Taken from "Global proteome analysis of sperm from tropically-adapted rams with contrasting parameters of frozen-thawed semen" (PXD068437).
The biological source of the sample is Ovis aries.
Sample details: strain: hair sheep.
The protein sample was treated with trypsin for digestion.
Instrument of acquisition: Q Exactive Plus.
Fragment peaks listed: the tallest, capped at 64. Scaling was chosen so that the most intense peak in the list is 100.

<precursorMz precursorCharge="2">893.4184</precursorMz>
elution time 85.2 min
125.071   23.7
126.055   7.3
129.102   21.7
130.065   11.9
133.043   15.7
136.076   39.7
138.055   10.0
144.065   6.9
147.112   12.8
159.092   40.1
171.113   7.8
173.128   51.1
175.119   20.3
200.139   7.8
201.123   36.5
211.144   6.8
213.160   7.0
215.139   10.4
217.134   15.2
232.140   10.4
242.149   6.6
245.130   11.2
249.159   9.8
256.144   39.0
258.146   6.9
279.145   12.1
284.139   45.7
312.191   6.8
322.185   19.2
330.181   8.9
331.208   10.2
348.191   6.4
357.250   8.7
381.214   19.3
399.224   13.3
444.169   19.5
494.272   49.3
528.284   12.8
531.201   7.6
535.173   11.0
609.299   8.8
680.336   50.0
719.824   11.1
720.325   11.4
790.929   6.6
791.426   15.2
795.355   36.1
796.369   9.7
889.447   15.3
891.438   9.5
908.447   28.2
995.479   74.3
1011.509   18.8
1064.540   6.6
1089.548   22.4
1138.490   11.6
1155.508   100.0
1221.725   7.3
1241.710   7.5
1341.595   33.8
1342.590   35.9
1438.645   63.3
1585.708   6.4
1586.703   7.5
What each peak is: 133.043 immonium C(cam); 136.076 immonium Y; 159.092 immonium W; 173.128 a2; 175.119 y1; 201.123 b2; 217.134 internal FP-CO; 232.140 y2; 245.130 internal FP; 256.144 internal PW-CO; 284.139 internal PW; 330.181 b3-H2O; 331.208 y3; 348.191 b3; 444.169 internal PWC[Carbamidomethyl]; 494.272 y4; 531.201 internal PWC[Carbamidomethyl]S; 609.299 y5; 680.336 y6; 719.824 y12²⁺; 720.325 y12²⁺+i; 795.355 y7; 908.447 y8; 995.479 y9; 1138.490 y10-NH3; 1155.508 y10; 1341.595 y11; 1342.590 y11+i; 1438.645 y12; 1585.708 y13; 1586.703 y13+i
ID: SIFPWC[Carbamidomethyl]SLDADYVGR
Estimated confidence: 99%
Molecular formula: C81H116N20O24S; Backbone bonds with an ion: 13 of 14; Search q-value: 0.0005; Specificity: one end was not made by the enzyme; Residues the ladder does not order: S1-I2